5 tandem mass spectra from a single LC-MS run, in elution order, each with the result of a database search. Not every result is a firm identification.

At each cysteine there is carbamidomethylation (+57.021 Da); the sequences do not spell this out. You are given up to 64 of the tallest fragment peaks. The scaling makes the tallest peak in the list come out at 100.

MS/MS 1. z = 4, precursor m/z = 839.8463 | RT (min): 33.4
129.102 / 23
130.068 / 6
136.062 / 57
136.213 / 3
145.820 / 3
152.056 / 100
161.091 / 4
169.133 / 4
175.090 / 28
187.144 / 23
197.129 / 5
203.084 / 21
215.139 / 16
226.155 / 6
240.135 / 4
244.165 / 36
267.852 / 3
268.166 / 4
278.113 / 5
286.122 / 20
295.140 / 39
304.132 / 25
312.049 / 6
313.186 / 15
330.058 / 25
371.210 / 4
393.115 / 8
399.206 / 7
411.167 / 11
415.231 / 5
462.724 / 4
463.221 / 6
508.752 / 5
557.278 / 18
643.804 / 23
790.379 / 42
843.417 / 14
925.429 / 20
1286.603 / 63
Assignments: 244.165 (y2) | 411.167 (y3) | 203.084 (b2) | 304.132 (b3) | 129.102 (y1-H2O) | 226.155 (y2-H2O) | 313.186 (y3-H3PO4) | 286.122 (b3-H2O) | 399.206 (b4-H2O) | 175.090 (a2)
Match: MATLTS(+79.97)GGEKPNKDLESCSDDDNQGSKS(+79.97)PK 15% / MATLTSGGEKPNKDLES(+79.97)CSDDDNQGSKS(+79.97)PK 15% / MATLTSGGEKPNKDLESCS(+79.97)DDDNQGSKS(+79.97)PK 15% / MATLTSGGEKPNKDLESCSDDDNQGS(+79.97)KS(+79.97)PK 10% / other 45%
Too few site-determining ions to place the modification firmly.

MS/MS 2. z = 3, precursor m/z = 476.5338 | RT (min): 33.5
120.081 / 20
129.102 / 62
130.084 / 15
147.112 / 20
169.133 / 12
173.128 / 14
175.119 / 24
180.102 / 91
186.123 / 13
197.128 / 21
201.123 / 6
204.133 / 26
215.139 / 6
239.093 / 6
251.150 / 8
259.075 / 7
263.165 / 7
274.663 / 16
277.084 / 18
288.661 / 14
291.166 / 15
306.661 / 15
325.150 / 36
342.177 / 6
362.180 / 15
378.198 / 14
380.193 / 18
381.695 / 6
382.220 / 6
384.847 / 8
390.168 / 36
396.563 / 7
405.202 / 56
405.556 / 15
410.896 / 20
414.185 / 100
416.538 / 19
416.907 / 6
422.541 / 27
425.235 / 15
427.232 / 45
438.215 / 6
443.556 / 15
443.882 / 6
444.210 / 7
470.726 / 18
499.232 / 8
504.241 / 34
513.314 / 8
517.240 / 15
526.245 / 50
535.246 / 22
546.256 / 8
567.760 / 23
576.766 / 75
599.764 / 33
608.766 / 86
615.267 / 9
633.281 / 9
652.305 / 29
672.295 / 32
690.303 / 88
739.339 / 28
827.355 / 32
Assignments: 147.112 (y1) | 204.133 (y2) | 291.166 (y3) | 378.198 (y4) | 390.168 (b3) | 129.102 (y1-H2O) | 130.084 (y1-NH3) | 186.123 (y2-H2O) | 504.241 (y6-H3PO4) | 633.281 (y7-H3PO4) | 690.303 (y8-H3PO4) | 827.355 (y9-H3PO4) | 414.185 (y9-H3PO4++) | 470.726 (y10-H3PO4++) | 535.246 (y11-H3PO4++) | 608.766 (y12-H3PO4++) | 197.128 (b2-CH4SO) | 362.180 (ELH-H2O internal) | 380.193 (ELH internal)
Match: LM(+15.99)ELHGEGS(+79.97)SSGK 95%
Mods: oxidation on M2 and phosphorylation on S9
Matched intensity: 42%
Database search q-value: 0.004
Protein match: Small ribosomal subunit protein eS1 (RPS3A, P61247)
Organism: Homo sapiens
Order taken from the database: L1-E3, L4-S9

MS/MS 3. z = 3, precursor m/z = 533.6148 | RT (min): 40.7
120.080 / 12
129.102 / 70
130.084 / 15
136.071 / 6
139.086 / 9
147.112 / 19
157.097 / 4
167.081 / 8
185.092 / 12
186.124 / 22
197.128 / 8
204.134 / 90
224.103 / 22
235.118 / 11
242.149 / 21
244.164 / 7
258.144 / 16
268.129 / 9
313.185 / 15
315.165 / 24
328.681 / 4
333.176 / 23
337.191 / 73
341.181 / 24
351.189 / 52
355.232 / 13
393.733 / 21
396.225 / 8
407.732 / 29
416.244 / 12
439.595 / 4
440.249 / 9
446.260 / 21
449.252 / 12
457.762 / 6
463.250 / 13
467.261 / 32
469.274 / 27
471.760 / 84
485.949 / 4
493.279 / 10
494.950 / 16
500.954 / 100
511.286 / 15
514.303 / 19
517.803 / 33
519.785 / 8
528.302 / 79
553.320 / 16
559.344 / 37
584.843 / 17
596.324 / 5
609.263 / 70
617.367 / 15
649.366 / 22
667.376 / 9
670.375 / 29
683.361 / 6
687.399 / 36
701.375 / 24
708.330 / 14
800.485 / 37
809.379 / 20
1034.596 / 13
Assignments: 147.112 (y1) | 204.134 (y2) | 333.176 (y3) | 446.260 (y4) | 559.344 (y5) | 687.399 (y6) | 800.485 (y7) | 469.274 (y8++) | 1034.596 (y9) | 517.803 (y9++) | 553.320 (y10++) | 617.367 (y11++) | 129.102 (y1-H2O) | 130.084 (y1-NH3) | 186.124 (y2-H2O) | 315.165 (y3-H2O) | 670.375 (y6-NH3) | 167.081 (b2-H3PO4) | 268.129 (b3-H3PO4) | 396.225 (b4-H3PO4) | 467.261 (b5-H3PO4) | 701.375 (b7-H3PO4) | 351.189 (b7-H3PO4++) | 407.732 (b8-H3PO4++) | 471.760 (b9-H3PO4++) | 528.302 (b10-H3PO4++) | 584.843 (b11-H3PO4++) | 649.366 (b12-H3PO4++) | 500.954 (prec-H3PO4+++) | 235.118 (PH internal) | 242.149 (LQ internal) | 355.232 (LQL internal)
Match: S(+79.97)PTKAPHLQLIEGK 90% / SPT(+79.97)KAPHLQLIEGK 10%
Too few site-determining ions to place the modification firmly.
Mods: phosphorylation on S1
Matched intensity: 68%
Protein match: Band 4.1-like protein 2 (EPB41L2, O43491)
Organism: Homo sapiens
Order taken from the database: S1-T3

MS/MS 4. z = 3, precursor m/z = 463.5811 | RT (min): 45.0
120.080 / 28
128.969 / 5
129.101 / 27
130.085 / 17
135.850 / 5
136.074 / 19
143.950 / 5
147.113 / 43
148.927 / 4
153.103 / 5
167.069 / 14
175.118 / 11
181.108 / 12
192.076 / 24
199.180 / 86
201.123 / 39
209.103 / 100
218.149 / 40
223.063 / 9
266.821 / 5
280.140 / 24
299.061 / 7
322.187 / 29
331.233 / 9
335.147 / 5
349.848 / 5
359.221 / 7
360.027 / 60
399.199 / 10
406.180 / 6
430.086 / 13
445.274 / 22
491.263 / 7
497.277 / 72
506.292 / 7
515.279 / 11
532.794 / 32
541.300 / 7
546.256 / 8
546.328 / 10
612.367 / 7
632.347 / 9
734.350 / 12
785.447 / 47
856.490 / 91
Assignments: 147.113 (y1) | 218.149 (y2) | 331.233 (y3) | 445.274 (y4) | 546.328 (y5) | 546.256 (y10++) | 129.101 (y1-H2O) | 130.085 (y1-NH3) | 201.123 (y2-NH3) | 785.447 (y8-H3PO4) | 856.490 (y9-H3PO4) | 497.277 (y10-H3PO4++) | 532.794 (y11-H3PO4++) | 632.347 (b7-H3PO4) | 199.180 (a2) | 181.108 (AH-CO internal) | 209.103 (AH internal) | 280.140 (AHA internal) | 322.187 (IAH internal)
Match: LIAHAGS(+79.97)LTNLAK 95%
Mods: phosphorylation on S7
Matched intensity: 71%
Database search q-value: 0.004
Protein match: Nucleolar protein 56 (NOP56, O00567)
Organism: Homo sapiens
Order taken from the database: L1-A3, H4-L8

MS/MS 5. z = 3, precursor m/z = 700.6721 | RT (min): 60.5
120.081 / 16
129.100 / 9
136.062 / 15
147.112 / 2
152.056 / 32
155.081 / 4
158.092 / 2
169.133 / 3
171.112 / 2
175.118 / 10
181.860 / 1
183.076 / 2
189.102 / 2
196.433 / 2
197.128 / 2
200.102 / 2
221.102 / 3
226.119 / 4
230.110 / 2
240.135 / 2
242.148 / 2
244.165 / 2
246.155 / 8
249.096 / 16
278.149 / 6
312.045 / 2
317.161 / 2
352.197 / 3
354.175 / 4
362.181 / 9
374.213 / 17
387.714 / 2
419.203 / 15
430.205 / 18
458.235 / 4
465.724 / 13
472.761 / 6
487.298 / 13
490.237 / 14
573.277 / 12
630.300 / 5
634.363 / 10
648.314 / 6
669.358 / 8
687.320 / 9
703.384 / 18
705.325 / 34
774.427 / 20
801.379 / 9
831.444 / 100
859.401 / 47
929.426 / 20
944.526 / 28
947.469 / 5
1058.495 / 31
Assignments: 175.118 (y1) | 246.155 (y2) | 374.213 (y3) | 487.298 (y4) | 634.363 (y5) | 929.426 (y8) | 249.096 (b2) | 362.181 (b3) | 419.203 (b4) | 490.237 (b5) | 648.314 (b7) | 705.325 (b8) | 859.401 (b10) | 430.205 (b10++) | 465.724 (b11++) | 1058.495 (b12) | 158.092 (y1-NH3) | 703.384 (y6-H3PO4) | 352.197 (y6-H3PO4++) | 774.427 (y7-H3PO4) | 387.714 (y7-H3PO4++) | 831.444 (y8-H3PO4) | 944.526 (y9-H3PO4) | 472.761 (y9-H3PO4++) | 573.277 (b6-H2O) | 630.300 (b7-H2O) | 687.320 (b8-H2O) | 221.102 (a2) | 155.081 (GP internal) | 171.112 (LG internal) | 200.102 (AQ internal) | 226.119 (PGA internal) | 230.110 (GAT internal) | 242.148 (QL internal) | 354.175 (PGAQ internal) | 120.081 (immonium F)
Match: (-17.03)-QHLGATGGPGAQLGAS(+79.97)FLQAR 99%
Mods: cyclisation to pyroglutamate on the N-terminus and phosphorylation on S16
Matched intensity: 83%
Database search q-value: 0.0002
Protein match: Ceroid-lipofuscinosis neuronal protein 6 (CLN6, Q9NWW5)
Organism: Homo sapiens
Order taken from the database: Q1-H2, T6-G7, P9-G10, G14-S16

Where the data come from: Sample source (organism): Homo sapiens. Sample conditions: material: cancer cell line. Protease: trypsin. Instrument of acquisition: Q Exactive Plus.